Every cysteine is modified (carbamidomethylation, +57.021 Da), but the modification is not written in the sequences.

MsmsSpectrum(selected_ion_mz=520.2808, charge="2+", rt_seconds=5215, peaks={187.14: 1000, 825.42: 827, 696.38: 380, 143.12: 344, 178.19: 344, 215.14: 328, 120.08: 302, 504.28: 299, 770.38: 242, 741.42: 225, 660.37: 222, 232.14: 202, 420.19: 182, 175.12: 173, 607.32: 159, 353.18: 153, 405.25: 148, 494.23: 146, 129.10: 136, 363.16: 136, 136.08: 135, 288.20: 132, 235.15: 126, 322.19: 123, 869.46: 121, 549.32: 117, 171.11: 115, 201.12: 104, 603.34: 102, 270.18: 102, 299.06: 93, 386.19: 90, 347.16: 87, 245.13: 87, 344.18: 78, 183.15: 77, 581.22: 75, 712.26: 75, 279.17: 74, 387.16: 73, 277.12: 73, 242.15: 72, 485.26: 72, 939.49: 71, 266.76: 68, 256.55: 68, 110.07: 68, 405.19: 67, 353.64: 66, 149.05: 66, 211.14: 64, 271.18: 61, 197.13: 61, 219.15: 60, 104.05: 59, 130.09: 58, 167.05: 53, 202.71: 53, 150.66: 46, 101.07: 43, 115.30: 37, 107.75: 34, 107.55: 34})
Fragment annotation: y1 = 175.12 | y2 = 322.19 | y4 = 549.32 | y5 = 696.38 | y6 = 825.42 | b2 = 215.14 | b3 = 344.18 | b2-18 = 197.13 | a2 = 187.14 | imm Q = 101.07 | imm F = 120.08
Best match: TLEFQVFR
Confidence: high, 98%
Calculated monoisotopic mass: 1038.5498 Da | Precursor error: -2.7 ppm | Cleavages seen: 5 of 7 | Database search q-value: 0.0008 | Protein match: Transmembrane protein 131 (TMEM131, Q92545) | Location: 897-904 | Measured neutral mass: 1038.547 Da | Order not fixed by the main ion series: T1-L2, Q5-V6

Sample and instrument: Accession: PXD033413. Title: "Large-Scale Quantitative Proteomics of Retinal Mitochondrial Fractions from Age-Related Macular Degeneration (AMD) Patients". Biological source: Homo sapiens. The enzyme used for digestion was trypsin. The instrument used was Orbitrap Fusion Lumos.